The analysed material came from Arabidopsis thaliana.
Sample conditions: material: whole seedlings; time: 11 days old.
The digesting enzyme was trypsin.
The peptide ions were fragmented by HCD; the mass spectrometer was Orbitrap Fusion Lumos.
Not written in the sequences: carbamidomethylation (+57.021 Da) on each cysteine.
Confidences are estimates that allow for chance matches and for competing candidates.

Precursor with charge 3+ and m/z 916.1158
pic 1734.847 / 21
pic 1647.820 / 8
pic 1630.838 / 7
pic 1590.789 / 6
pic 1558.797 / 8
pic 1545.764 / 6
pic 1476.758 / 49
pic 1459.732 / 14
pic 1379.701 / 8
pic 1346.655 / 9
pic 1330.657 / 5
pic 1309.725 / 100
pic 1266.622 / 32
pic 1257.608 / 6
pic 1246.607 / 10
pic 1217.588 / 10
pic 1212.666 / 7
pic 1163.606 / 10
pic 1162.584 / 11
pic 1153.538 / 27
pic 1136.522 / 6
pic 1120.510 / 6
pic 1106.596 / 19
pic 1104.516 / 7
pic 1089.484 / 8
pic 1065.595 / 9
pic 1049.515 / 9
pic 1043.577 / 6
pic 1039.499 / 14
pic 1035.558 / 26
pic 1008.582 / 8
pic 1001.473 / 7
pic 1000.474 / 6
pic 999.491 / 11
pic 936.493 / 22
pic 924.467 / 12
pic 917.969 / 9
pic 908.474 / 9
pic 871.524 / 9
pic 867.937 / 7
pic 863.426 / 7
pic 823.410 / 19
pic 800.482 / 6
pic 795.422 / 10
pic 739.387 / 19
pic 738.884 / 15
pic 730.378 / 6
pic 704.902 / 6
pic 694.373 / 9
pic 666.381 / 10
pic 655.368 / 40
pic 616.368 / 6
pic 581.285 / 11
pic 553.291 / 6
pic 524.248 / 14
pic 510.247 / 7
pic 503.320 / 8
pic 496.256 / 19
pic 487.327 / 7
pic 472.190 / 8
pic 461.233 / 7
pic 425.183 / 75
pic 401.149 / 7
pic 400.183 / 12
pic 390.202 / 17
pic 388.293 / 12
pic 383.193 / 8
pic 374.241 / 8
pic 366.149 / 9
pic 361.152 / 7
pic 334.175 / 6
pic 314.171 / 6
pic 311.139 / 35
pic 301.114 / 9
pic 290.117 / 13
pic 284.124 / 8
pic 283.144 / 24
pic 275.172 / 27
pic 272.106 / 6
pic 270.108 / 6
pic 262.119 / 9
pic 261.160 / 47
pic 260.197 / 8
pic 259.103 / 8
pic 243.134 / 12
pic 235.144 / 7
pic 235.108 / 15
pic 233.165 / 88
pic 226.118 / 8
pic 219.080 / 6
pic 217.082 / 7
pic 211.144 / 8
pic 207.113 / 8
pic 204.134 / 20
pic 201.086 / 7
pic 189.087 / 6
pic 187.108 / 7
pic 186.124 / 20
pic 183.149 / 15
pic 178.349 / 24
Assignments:
- 260.197: y(2)
- 388.293: y(3)
- 503.320: y(4)
- 666.381: y(5)
- 795.422: y(6)
- 924.467: y(7)
- 1039.499: y(8)
- 1153.538: y(9)
- 1266.622: y(10)
- 1379.701: y(11)
- 1476.758: y(12)
- 738.884: y(12)^2
- 1590.789: y(13)
- 1647.820: y(14)
- 1734.847: y(15)
- 867.937: y(15)^2
- 261.160: b(2)
- 390.202: b(3)
- 461.233: b(4)
- 1136.522: y(9)-17
- 1459.732: y(12)-17
- 730.378: y(12)-17^2
- 233.165: a(2)
- 259.103: int(SGN)
- 272.106: int(ASM-18)
- 290.117: int(ASM)
- 314.171: int(LEA)
- 334.175: int(AYV)
- 361.152: int(ASMA)
- 366.149: int(MAY)
- 739.387: y(12)^2 isotope
Proposed peptide: FLEASMAYVSGNPILNDEEYDKLK
Reliability: confident, 99%
Molecular formula: C123H188N28O41S; Error: +1.8 ppm; Bond coverage: 17 of 23; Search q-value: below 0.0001; Precursor neutral mass: 2745.326 Da; Stretches of unproven order: F1-L2, S5-V9, L23-K24
Likely also present: YFNVPFGHAAIELVAGK/2 at m/z 916.99, with y(2) 204.134, y(3) 275.172, b(2) 311.139, y(4) 374.241, b(3) 425.183, y(5) 487.327, b(4) 524.248, y(6) 616.368, y(8) 800.482, y(9) 871.524, y(10) 1008.582, y(12) 1212.666, y(13) 1309.725, b(12) 1346.655, b(14) 1558.797